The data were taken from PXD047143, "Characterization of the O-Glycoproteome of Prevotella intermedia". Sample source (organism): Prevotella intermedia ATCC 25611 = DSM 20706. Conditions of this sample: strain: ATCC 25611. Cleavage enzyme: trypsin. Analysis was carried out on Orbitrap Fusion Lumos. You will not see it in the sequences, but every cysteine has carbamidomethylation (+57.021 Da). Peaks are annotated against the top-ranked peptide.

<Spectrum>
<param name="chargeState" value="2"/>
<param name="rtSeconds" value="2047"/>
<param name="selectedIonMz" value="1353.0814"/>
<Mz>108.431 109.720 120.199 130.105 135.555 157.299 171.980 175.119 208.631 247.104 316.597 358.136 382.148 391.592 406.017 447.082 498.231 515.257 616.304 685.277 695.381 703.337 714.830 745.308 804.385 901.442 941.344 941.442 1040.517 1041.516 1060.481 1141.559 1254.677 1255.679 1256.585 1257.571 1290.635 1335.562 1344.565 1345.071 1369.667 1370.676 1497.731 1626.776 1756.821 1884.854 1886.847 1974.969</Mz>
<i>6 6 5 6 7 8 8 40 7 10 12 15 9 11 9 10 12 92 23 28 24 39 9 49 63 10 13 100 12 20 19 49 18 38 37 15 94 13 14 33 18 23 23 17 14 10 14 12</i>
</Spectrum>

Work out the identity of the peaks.
175.119 is y1 +R, 515.257 is y4 +PQD, 616.304 is y5 +T, 703.337 is y6 +S, 804.385 is y7 +T, 941.442 is y8 +H, 1040.517 is y9 +V, 1141.559 is y10 +T, 1256.585 is y11 +D, 1369.667 is y12 +L, 1497.731 is y13 +Q, 1626.776 is y14 +E, 1884.854 is y16 +EE, 358.136 is b3 +DNQ, 498.231 is y4-NH3, 1344.565 is precursor-NH3^2, 1345.071 is precursor-NH3^2 M+1, 1370.676 is y12 M+1

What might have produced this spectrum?
- DNQNDSFEEEQLDTVHTSTPQDR - 99%

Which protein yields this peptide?
RNA polymerase ECF-type sigma factor (CLI71_01910, A0A1P8JID1), residues 75 to 97; number of other genes with the same peptide: 3.